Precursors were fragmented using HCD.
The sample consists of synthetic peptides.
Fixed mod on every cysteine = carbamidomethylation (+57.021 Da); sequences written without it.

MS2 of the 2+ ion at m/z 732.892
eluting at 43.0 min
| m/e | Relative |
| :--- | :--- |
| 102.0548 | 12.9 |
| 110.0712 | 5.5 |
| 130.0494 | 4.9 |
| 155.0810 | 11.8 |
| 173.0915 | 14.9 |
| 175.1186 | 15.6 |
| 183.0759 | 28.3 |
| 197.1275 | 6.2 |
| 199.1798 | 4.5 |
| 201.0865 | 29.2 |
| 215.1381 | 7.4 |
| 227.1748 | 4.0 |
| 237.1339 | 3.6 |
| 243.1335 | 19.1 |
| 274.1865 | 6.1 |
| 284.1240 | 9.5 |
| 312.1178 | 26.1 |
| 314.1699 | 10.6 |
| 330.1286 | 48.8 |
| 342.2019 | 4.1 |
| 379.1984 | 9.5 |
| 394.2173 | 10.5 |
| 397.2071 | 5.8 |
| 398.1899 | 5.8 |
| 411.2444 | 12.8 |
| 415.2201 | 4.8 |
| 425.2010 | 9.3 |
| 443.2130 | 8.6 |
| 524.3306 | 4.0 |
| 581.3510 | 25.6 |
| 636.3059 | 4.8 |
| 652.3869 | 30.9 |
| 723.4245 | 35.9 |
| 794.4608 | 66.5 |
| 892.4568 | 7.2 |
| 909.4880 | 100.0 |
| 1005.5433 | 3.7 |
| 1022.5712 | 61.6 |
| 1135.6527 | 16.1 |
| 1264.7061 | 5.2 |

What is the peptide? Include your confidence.
EAELLDAAAGIHVR
Confidence in the match: high, 99%

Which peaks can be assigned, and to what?
a1	102.0548
H immonium	110.0712
a2	173.0915
y1	175.1186
b2-H2O	183.0759
int(LL-CO)	199.1798
b2	201.0865
int(EL-CO)	215.1381
int(LL)	227.1748
int(HV)	237.1339
int(EL)	243.1335
y2	274.1865
b3-H2O	312.1178
int(AEL)	314.1699
b3	330.1286
int(LLD)	342.2019
y3-NH3	394.2173
y3	411.2444
a4	415.2201
b4-H2O	425.2010
b4	443.2130
y4	524.3306
y5	581.3510
y6	652.3869
y7	723.4245
y8	794.4608
y9-NH3	892.4568
y9	909.4880
y10-NH3	1005.5433
y10	1022.5712
y11	1135.6527
y12	1264.7061